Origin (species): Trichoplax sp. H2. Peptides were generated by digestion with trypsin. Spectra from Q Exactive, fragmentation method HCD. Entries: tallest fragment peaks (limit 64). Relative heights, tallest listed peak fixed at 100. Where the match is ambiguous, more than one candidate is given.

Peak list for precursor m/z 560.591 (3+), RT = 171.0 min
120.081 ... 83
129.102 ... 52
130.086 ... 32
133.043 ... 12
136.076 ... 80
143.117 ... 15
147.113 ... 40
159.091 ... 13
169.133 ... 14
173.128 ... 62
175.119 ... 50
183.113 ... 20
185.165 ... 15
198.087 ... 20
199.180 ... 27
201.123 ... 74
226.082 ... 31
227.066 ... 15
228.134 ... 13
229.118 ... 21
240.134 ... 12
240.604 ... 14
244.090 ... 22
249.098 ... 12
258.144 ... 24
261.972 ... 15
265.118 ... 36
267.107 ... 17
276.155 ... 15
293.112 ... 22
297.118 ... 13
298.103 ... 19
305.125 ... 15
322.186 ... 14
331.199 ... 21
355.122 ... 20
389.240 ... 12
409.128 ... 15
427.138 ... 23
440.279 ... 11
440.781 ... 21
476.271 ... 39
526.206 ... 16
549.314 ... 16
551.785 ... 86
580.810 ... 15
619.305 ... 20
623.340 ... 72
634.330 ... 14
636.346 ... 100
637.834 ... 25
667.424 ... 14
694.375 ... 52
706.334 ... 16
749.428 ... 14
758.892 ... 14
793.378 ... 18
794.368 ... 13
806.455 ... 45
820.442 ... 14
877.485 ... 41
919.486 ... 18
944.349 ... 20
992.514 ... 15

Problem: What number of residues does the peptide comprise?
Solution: Residues: 14.

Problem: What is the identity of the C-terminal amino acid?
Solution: Lysine (K).

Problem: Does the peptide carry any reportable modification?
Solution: Yes, namely carbamidomethylation on C3.

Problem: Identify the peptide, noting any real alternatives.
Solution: EHC(cam)VTSDDLFSLEK (prob. 99%)

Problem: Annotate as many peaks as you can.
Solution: y1 at 147.113, y2 at 276.155, y3 at 389.240, y4 at 476.271, y5 at 623.340, b2 at 267.107, b3 at 427.138, b4 at 526.206, b8 at 944.349, y1-H2O at 129.102, y1-NH3 at 130.086, y2-H2O at 258.144, b2-H2O at 249.098, b3-H2O at 409.128, b5-H2O++ at 305.125, imm(F) at 120.081, imm(C(cam)) at 133.043